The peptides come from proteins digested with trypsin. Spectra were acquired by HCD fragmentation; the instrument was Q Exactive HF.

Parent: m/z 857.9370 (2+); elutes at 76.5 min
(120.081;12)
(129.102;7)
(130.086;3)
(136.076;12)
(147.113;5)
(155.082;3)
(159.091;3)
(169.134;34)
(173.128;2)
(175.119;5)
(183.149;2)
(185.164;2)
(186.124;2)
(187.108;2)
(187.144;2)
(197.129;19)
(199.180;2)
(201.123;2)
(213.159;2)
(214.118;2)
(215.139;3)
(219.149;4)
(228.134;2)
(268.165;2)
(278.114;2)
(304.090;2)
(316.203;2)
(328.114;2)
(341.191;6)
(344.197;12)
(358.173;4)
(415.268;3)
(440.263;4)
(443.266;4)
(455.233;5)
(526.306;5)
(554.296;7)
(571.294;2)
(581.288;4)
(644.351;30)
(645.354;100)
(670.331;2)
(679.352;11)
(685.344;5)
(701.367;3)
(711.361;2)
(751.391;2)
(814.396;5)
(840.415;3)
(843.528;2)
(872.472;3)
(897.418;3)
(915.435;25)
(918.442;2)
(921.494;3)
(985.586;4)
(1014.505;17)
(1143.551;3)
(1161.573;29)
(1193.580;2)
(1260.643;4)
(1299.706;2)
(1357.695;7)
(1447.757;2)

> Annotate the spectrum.
ion	m/z
y_1	147.113
y_3	341.191
y_4	440.263
y_6	685.344
y_7	814.396
y_8	915.435
y_9	1014.505
y_10	1161.573
y_10(2+)	581.288
y_11	1260.643
y_12	1357.695
y_12(2+)	679.352
b_3	358.173
b_4	455.233
b_5	554.296
b_6	701.367
y_1-H2O	129.102
y_1-NH3	130.086
y_8-H2O	897.418
a_5	526.306
internal FVP	344.197
internal FVPV	443.266
imm(F)	120.081

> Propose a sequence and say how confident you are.
(pyro)-QFVPVFVTENMVGHK
Confidence in the match: 99%
Runners-up: none in contention

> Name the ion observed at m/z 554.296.
Peak m/z 554.296 -> b_5: the first 5 residues (QFVPV), charge 1+.

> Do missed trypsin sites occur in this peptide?
None present.